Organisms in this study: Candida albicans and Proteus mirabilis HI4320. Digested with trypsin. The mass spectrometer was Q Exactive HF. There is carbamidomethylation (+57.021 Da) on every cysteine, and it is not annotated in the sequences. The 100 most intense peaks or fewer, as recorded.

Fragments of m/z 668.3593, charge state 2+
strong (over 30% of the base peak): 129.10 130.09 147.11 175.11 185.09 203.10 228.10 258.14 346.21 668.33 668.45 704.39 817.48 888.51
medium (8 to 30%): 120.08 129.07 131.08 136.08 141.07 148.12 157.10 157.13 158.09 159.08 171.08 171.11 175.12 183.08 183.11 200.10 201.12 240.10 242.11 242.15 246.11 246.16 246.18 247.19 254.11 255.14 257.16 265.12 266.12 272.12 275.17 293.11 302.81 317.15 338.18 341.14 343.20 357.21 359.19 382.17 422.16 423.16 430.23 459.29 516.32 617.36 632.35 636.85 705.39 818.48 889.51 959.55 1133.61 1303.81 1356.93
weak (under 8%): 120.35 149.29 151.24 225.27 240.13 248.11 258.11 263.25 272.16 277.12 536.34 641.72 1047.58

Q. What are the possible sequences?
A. {"TTSSAAISTGLAQK": "almost certain, 99%"}

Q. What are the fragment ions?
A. 147.11 = y1, 275.17 = y2, 346.21 = y3, 459.29 = y4, 516.32 = y5, 617.36 = y6, 704.39 = y7, 817.48 = y8, 888.51 = y9, 959.55 = y10, 1133.61 = y12, 203.10 = b2, 129.10 = y1-H2O, 130.09 = y1-NH3, 257.16 = y2-H2O, 258.14 = y2-NH3, 185.09 = b2-H2O, 272.12 = b3-H2O, 175.11 = a2, 131.08 = SA-CO internal, 141.07 = SA-H2O internal, 159.08 = SA internal, 171.11 = GL internal, 183.11 = IS-H2O internal, 200.10 = AQ internal, 201.12 = IS internal, 228.10 = SSA-H2O internal, 242.15 = GLA internal, 246.11 = SSA internal, 272.16 = AIS internal, 317.15 = SSAA internal, 343.20 = SAAI internal, 359.19 = ISTG internal, 148.12 = y1 isotope, 705.39 = y7 isotope, 818.48 = y8 isotope, 889.51 = y9 isotope

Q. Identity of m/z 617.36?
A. m/z 617.36: y6, the last 6 residues (TGLAQK), charge 1+.

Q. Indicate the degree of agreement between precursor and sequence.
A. Error -0.1 ppm vs. calculated m/z 668.3594.

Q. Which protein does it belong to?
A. Septum site-determining protein MinD (minD, B4EVV6, Proteus mirabilis), residues 17 to 30.